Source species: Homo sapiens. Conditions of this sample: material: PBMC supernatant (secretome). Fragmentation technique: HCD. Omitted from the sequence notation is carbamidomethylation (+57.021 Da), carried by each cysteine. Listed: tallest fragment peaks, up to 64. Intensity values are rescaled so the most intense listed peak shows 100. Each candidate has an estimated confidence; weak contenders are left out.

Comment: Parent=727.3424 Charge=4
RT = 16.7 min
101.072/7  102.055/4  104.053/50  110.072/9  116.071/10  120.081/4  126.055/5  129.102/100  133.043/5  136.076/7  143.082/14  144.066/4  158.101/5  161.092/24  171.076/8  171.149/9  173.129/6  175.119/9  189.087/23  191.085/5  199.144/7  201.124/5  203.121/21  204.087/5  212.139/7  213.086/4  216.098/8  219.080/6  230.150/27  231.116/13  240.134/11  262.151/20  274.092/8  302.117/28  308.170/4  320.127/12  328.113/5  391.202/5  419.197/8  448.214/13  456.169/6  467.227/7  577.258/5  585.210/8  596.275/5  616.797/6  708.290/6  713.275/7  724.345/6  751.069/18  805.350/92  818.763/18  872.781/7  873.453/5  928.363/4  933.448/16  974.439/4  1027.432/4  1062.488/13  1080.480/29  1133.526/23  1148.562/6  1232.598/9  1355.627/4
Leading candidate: TSMVVTKPDDQEQSQVAEKPMEGESR
Confidence in the match: 99%
Alternatives: none close
Matched intensity: 67%
Source protein: Inter-alpha-trypsin inhibitor heavy chain H4 (ITIH4, Q14624)
Protein's organism: Homo sapiens
Order not fixed by the main ion series: T1-S2, V5-K7, P8-D9, D10-Q13, S14-Q15, P20-M21, G23-E24
Ions assigned: 101.072 Q immonium | 102.055 E immonium | 104.053 M immonium | 161.092 a2 | 171.076 b2-H2O | 171.149 int. VV-CO | 173.129 int. VT-CO | 175.119 y1 | 189.087 b2 | 191.085 int. SM-CO | 199.144 int. VV | 201.124 int. VT | 203.121 int. MV-CO | 212.139 int. TK-H2O | 213.086 int. PD | 216.098 y4-NH3++ | 219.080 int. SM | 230.150 int. TK | 231.116 int. MV | 262.151 y2 | 302.117 b3-H2O | 320.127 b3 | 328.113 int. PDD | 391.202 a4 | 419.197 b4 | 448.214 y4 | 456.169 int. PDDQ | 467.227 y8++ | 577.258 y5 | 616.797 y11++ | 713.275 int. PDDQEQ | 724.345 y13++ | 805.350 y7 | 933.448 y8 | 974.439 y17++ | 1062.488 y9 | 1080.480 y19++ | 1133.526 y10 | 1232.598 y11